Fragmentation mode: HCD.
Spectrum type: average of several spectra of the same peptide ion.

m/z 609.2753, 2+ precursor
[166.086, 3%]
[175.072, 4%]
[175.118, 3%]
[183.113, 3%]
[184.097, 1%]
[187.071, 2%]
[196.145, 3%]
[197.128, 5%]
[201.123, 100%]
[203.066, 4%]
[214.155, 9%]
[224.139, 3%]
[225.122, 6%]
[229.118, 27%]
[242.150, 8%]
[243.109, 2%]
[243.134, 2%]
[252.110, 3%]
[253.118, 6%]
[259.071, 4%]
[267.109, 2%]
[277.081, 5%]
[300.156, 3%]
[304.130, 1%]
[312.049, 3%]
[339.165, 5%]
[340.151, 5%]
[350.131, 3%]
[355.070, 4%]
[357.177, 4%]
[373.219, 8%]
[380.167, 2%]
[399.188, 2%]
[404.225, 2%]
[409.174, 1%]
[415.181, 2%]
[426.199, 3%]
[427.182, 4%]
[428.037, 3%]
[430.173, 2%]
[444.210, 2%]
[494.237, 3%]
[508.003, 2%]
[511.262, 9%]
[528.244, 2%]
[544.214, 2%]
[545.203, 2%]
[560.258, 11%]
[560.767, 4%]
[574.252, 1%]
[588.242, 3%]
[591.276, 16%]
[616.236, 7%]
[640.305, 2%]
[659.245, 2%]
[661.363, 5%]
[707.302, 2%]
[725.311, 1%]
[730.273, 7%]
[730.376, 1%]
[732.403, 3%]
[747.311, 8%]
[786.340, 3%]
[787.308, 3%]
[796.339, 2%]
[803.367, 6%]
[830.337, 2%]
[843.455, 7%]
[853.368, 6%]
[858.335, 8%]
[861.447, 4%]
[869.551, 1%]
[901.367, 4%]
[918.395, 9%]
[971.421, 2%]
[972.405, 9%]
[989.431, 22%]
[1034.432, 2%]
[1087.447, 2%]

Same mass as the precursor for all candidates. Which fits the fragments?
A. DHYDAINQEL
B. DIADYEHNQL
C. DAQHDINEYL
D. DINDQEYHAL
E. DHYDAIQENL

B
Counting the matched b and y ions gives 1 for A, 8 for B, 1 for C, 2 for D and 1 for E.

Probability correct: 0.99
Fragment ions:
- y4, 511.262
- y5, 640.305
- y6, 803.367
- y7, 918.395
- y8, 989.431
- b2, 229.118
- b3, 300.156
- b4, 415.181
- y2-H2O, 242.150
- y2-NH3, 243.134
- y3-NH3, 357.177
- y4-NH3, 494.237
- y6-NH3, 786.340
- y7-NH3, 901.367
- y8-H2O, 971.421
- y8-NH3, 972.405
- a2, 201.123
- internal AD, 187.071
- internal NQ, 243.109
- internal HN, 252.110
- internal EH, 267.109
- internal ADY, 350.131
- internal HNQ, 380.167
- internal YEH, 430.173
- internal YEHN, 544.214
- internal DYEH, 545.203